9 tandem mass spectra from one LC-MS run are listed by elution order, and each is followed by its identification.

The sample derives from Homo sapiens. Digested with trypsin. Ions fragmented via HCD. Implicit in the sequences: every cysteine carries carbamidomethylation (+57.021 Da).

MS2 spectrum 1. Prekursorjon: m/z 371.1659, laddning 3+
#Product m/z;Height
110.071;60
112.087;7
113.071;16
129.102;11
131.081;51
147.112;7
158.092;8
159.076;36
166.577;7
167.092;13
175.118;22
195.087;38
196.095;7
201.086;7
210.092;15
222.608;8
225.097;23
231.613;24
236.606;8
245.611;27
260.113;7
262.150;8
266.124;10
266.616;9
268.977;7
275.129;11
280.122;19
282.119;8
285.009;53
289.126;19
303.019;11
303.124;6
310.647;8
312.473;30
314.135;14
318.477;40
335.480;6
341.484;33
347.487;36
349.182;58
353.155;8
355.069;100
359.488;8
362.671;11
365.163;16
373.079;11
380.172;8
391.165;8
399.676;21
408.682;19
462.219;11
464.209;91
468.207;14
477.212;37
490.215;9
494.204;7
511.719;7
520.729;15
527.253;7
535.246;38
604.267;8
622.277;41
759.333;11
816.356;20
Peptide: ASHGHSADSSR
Posterior probability: 99%
Peak assignments: 175.118: y1, 262.150: y2, 349.182: y3, 464.209: y4, 535.246: y5, 622.277: y6, 759.333: y7, 380.172: y7^2, 816.356: y8, 408.682: y8^2, 477.212: y9^2, 318.477: y9^3, 520.729: y10^2, 347.487: y10^3, 159.076: b2, 353.155: b4, 490.215: b5, 245.611: b5^2, 289.126: b6^2, 158.092: y1-17, 604.267: y6-18, 399.676: y8-18^2, 468.207: y9-18^2, 511.719: y10-18^2, 236.606: b5-18^2, 280.122: b6-18^2, 131.081: a2, 462.219: a5, 365.163: p-18^3, 167.092: int. HG-28, 195.087: int. HG, 225.097: int. SH, 282.119: int. SHG, 110.071: Imm-H, 112.087: Imm-R-17

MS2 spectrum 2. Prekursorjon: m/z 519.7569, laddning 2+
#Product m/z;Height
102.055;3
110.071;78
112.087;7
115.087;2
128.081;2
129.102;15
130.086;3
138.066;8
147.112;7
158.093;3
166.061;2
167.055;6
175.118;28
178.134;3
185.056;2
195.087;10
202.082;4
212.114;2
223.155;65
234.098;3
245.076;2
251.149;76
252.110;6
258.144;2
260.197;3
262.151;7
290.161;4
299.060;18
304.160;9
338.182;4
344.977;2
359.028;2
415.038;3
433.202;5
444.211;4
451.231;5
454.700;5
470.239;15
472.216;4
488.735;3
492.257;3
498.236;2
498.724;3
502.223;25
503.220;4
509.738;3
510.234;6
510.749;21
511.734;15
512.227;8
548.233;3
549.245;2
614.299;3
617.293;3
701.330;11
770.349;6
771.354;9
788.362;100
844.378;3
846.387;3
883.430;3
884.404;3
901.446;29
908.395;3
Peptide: HLSSSQSHR
Posterior probability: 99%
Peak assignments: 175.118: y1, 614.299: y5, 701.330: y6, 788.362: y7, 901.446: y8, 451.231: y8^2, 251.149: b2, 338.182: b3, 158.093: y1-17, 770.349: y7-18, 883.430: y8-18, 846.387: b8-18, 223.155: a2, 510.749: p-18^2, 110.071: Imm-H, 112.087: Imm-R-17

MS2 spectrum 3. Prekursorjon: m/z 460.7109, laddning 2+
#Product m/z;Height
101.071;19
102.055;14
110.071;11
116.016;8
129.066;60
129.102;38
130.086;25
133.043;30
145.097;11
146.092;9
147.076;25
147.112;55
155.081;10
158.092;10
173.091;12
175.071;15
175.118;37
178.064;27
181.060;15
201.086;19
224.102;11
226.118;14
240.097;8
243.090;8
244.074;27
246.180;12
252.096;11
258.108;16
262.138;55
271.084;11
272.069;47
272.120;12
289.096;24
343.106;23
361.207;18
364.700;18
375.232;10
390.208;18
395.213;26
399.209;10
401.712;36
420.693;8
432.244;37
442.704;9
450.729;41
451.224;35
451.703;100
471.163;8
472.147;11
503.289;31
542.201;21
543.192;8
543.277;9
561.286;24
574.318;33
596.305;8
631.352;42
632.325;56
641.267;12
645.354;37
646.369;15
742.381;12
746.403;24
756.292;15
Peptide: QCAEAVDK
Posterior probability: 99%
Peak assignments: 147.112: y1, 262.138: y2, 361.207: y3, 432.244: y4, 561.286: y5, 632.325: y6, 289.096: b2, 129.102: y1-18, 130.086: y1-17, 543.277: y5-18, 271.084: b2-18, 272.069: b2-17, 343.106: b3-17, 471.163: b4-18, 472.147: b4-17, 542.201: b5-18, 641.267: b6-18, 756.292: b7-18, 101.071: a1, 451.703: p-18^2, 102.055: Imm-E, 133.043: Imm-C(cam)

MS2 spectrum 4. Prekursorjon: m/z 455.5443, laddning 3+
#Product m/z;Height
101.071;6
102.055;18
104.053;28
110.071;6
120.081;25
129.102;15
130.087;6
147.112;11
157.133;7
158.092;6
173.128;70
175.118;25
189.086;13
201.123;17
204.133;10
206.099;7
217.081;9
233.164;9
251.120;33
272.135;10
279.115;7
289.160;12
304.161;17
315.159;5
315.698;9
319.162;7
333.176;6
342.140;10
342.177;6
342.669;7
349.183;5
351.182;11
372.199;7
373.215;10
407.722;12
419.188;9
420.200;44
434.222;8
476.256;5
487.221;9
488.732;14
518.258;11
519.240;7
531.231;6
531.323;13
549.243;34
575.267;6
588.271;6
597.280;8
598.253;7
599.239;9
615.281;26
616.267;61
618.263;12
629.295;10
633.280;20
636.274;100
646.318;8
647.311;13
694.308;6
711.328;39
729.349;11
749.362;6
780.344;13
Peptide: NTRN[Deamidated]EISEMNR
Posterior probability: 90%
Other possibilities: N[Deamidated]TRNEISEMNR (confidence 10%)
The fragments leave the site open.
Peak assignments, taking the likeliest candidate: 175.118: y1, 289.160: y2, 420.200: y3, 549.243: y4, 636.274: y5, 749.362: y6, 575.267: y9^2, 372.199: b3, 487.221: b4, 616.267: b5, 729.349: b6, 158.092: y1-17, 272.135: y2-17, 531.231: y4-18, 618.263: y5-18, 598.253: b5-18, 599.239: b5-17, 588.271: a5, 173.128: int. IS-28, 189.086: int. SE-28, 201.123: int. IS, 217.081: int. SE, 102.055: Imm-E, 104.053: Imm-M

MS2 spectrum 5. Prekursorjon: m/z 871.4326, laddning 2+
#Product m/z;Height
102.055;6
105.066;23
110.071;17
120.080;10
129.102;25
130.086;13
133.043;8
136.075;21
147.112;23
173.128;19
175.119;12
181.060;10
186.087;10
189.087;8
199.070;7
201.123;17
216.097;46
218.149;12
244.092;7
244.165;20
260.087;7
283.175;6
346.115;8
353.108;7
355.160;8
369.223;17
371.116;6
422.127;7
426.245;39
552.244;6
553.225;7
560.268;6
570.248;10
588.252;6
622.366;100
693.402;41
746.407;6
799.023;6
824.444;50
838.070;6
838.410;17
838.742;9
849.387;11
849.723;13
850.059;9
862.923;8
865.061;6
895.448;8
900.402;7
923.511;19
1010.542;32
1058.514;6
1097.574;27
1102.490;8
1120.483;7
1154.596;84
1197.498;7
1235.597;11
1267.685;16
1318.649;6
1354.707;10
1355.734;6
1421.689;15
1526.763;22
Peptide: SQN[Deamidated]GSLGSSVMAPVGPPR
Posterior probability: 99%
Peak assignments: 175.119: y1, 369.223: y3, 426.245: y4, 622.366: y6, 693.402: y7, 824.444: y8, 923.511: y9, 1010.542: y10, 1097.574: y11, 1154.596: y12, 1267.685: y13, 1354.707: y14, 1526.763: y16, 216.097: b2, 1120.483: b12, 199.070: b2-17, 371.116: b4-17, 570.248: b6-18, 900.402: b10-18, 1102.490: b12-18, 862.923: p-17^2, 173.128: int. SL-28, 201.123: int. SL, 244.092: int. QN[Deamidated], 260.087: int. N[Deamidated]GS

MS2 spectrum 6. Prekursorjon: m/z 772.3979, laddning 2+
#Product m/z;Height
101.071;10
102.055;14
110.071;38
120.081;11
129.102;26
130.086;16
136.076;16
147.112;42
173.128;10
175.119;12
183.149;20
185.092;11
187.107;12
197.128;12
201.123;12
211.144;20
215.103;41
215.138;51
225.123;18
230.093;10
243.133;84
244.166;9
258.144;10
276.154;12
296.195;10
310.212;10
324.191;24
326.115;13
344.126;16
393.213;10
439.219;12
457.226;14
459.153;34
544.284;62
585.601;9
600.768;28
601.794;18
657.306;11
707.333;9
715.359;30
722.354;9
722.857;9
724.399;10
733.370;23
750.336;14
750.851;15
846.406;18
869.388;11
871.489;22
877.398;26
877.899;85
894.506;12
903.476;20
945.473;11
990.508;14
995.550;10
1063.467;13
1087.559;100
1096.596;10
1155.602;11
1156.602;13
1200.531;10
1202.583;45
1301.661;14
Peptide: ELVDPSGLSEEQLK
Posterior probability: 99%
Peak assignments: 147.112: y1, 733.370: y6, 903.476: y8, 990.508: y9, 1087.559: y10, 544.284: y10^2, 1202.583: y11, 601.794: y11^2, 1301.661: y12, 243.133: b2, 457.226: b4, 129.102: y1-18, 130.086: y1-17, 715.359: y6-18, 225.123: b2-18, 324.191: b3-18, 439.219: b4-18, 102.055: a1, 215.138: a2, 173.128: int. LS-28, 185.092: int. PS, 187.107: int. VD-28, 201.123: int. LS, 215.103: int. VD, 258.144: int. SGL, 101.071: Imm-Q

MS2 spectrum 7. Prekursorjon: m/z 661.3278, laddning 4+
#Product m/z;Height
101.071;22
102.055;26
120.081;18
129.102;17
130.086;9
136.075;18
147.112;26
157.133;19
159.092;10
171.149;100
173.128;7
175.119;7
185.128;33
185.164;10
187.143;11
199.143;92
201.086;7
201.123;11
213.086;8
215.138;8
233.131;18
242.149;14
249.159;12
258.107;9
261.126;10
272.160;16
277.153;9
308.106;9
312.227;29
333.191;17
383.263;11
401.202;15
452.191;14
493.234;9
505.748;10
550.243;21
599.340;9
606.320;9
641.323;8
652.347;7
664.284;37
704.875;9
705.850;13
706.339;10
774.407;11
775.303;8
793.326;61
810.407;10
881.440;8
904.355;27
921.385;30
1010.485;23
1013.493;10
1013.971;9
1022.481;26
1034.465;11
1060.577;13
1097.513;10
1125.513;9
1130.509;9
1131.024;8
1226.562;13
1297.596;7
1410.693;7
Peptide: VVLATDPDADRLAAAELQENGCWK
Posterior probability: 99%
Peak assignments: 147.112: y1, 333.191: y2, 550.243: y4, 664.284: y5, 793.326: y6, 921.385: y7, 1034.465: y8, 1022.481: y18^2, 1130.509: y20^2, 199.143: b2, 312.227: b3, 383.263: b4, 599.340: b6, 704.875: b14^2, 129.102: y1-18, 130.086: y1-17, 904.355: y7-17, 452.191: y7-18^2, 1013.971: y18-17^2, 171.149: a2, 157.133: int. LA-28, 185.128: int. LA, 201.086: int. AE, 213.086: int. DP, 242.149: int. LQ, 258.107: int. QE, 401.202: int. LATD, 101.071: Imm-Q, 102.055: Imm-E, 159.092: Imm-W

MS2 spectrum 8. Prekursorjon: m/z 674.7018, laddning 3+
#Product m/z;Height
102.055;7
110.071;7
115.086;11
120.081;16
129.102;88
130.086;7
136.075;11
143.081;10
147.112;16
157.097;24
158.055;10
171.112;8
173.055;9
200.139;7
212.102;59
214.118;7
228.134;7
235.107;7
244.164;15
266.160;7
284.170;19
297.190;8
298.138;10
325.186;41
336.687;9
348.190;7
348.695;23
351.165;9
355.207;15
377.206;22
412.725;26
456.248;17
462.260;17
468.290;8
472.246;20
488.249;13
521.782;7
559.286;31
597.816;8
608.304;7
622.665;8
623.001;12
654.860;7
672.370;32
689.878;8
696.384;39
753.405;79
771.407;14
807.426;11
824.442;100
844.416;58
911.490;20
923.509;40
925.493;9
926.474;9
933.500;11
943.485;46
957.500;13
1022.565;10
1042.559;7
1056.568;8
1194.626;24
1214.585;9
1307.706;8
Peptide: [Carbamyl]-IPNIYAIGDVVAGPMLAHK
Posterior probability: 99%
Peak assignments: 147.112: y1, 284.170: y2, 355.207: y3, 468.290: y4, 696.384: y6, 348.695: y6^2, 753.405: y7, 377.206: y7^2, 824.442: y8, 412.725: y8^2, 923.509: y9, 462.260: y9^2, 1194.626: y12, 597.816: y12^2, 1307.706: y13, 689.878: y14^2, 771.407: y15^2, 933.500: y18^2, 622.665: y18^3, 157.097: b1, 130.086: y1-17, 266.160: y2-18, 351.165: b3-17, 129.102: a1, 171.112: int. IG, 173.055: int. GD, 200.139: int. NI-28, 212.102: int. PN, 228.134: int. NI, 235.107: int. YA, 325.186: int. PNI, 348.190: int. IYA, 488.249: int. PNIY, 559.286: int. PNIYA, 672.370: int. PNIYAI, 110.071: Imm-H, 136.075: Imm-Y, 623.001: y18^3 iso1

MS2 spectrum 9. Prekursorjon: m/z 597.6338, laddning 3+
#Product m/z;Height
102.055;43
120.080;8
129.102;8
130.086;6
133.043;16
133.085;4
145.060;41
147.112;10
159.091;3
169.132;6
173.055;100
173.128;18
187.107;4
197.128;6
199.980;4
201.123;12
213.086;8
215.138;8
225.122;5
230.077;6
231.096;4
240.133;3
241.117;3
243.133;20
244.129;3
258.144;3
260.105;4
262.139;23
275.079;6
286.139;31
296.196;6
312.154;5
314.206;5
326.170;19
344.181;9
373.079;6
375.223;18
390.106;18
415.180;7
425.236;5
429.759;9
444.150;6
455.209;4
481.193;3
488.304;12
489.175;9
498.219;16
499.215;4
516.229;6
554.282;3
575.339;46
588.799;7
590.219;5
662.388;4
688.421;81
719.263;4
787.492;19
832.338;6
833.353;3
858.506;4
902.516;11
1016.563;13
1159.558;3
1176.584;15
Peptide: [Carbamyl]-ELETVCNDVLSLLDK
Posterior probability: 99%
Peak assignments: 147.112: y1, 262.139: y2, 375.223: y3, 488.304: y4, 575.339: y5, 688.421: y6, 787.492: y7, 902.516: y8, 1016.563: y9, 1176.584: y10, 588.799: y10^2, 173.055: b1, 286.139: b2, 415.180: b3, 516.229: b4, 129.102: y1-18, 130.086: y1-17, 244.129: y2-18, 1159.558: y10-17, 498.219: b4-18, 145.060: a1, 258.144: a2, 173.128: int. TV-28, 201.123: int. TV, 213.086: int. ET-18, 215.138: int. LE-28, 225.122: int. LE-18, 230.077: int. ND, 231.096: int. ET, 243.133: int. LE, 260.105: int. VC, 275.079: int. CN, 296.196: int. LSL-18, 314.206: int. LSL, 326.170: int. LET-18, 344.181: int. LET, 390.106: int. CND, 489.175: int. VCND, 102.055: Imm-E, 133.043: Imm-C(cam)